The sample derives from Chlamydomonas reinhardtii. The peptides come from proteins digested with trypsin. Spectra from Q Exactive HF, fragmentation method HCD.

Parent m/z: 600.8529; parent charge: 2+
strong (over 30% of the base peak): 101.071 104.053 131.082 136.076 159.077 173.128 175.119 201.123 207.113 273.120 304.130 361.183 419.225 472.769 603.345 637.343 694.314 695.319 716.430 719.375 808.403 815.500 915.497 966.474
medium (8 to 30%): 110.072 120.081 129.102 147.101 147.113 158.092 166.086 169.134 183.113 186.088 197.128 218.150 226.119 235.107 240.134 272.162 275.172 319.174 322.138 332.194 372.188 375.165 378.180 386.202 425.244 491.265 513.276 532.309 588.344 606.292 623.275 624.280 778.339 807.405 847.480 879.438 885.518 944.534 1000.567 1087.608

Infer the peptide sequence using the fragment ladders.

The neutral mass of the precursor (m/z 600.8529, 2+) is 1199.691 Da.

From a start of water plus a proton (19.018), the y ions read from the C-terminal end:
y1 147.113: +128.095 = K
y2 218.150: +71.037 = A
y3 332.194: +114.044 = N
y4 419.225: +87.031 = S
y5 532.309: +113.084 = L/I
y6 603.345: +71.036 = A
y7 716.430: +113.085 = L/I
y8 815.500: +99.070 = V
y(n) 1087.608: +272.108 = a gap of unknown composition
From the last y ion to the whole peptide (MH+): 113.09 = L/I

b ladder (N-terminus first), start = proton (1.007):
b2 201.123: +200.116 = a gap that could be L/I + S, or T + V
b4 386.202: +185.079 = a gap that could be A + N, or G + Q

From b 201.123, y 1087.608 and the neutral mass: 87.03 = S

Together the steps give LS<185.079>VLALSNAK, with each open stretch written as its mass. Mass does not tell L from I, so L stands for either.

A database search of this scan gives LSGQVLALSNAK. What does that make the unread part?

185.079 = GQ (calculated 185.080)
The whole peptide comes to 1199.687 Da, against 1199.691 measured.

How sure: high
Assignments: 101.07: immonium Q, 173.13: a2, 716.43: y7, 201.12: b2, 603.35: y6, 419.23: y4, 273.12: internal SGQ, 815.50: y8, 532.31: y5, 129.10: y1-H2O, 332.19: y3, 1087.61: y11, 218.15: y2, 386.20: b4, 240.13: b3-H2O, 147.11: y1, 272.16: internal ALS, 183.11: b2-H2O, 372.19: internal SGQV
Looks chimeric with: AYSALAFDGER (2+, m/z 600.29): 175.12: y1, 235.11: b2, 322.14: b3, 361.18: y3, 623.28: y5, 694.31: y6, 807.41: y7